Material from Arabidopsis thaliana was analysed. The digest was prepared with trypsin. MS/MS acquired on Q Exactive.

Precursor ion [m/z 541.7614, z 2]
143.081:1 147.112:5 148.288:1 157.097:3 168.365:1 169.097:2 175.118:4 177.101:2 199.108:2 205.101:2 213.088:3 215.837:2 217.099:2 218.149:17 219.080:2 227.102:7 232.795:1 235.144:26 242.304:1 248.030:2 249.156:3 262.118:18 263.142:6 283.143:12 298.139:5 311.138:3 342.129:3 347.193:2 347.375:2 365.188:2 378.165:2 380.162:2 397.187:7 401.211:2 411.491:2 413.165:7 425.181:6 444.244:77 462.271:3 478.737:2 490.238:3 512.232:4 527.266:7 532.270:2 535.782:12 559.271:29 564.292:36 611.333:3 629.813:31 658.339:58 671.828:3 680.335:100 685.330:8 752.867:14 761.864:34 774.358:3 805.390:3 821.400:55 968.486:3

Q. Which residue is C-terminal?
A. Lysine, i.e. K.

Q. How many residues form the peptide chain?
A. 10 residues in total.

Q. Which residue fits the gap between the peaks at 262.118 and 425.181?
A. They sit 163.063 apart, and that matches tyrosine (Y) (residue mass 163.063).

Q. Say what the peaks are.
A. 444.244 (y4), 658.339 (y6), 821.400 (y7), 559.271 (y5), 262.118 (b3), 218.149 (y2), 283.143 (int FY-CO), 397.187 (a4), 227.102 (int PE), 413.165 (int DPEA), 425.181 (b4), 298.139 (int PEA), 147.112 (y1), 311.138 (int FY), 342.129 (int DPE), 213.088 (int DP), 347.193 (y3), 378.165 (int YVD), 199.108 (int PE-CO)

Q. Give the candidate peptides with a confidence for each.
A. GGFYVDPEAK, probability 0.99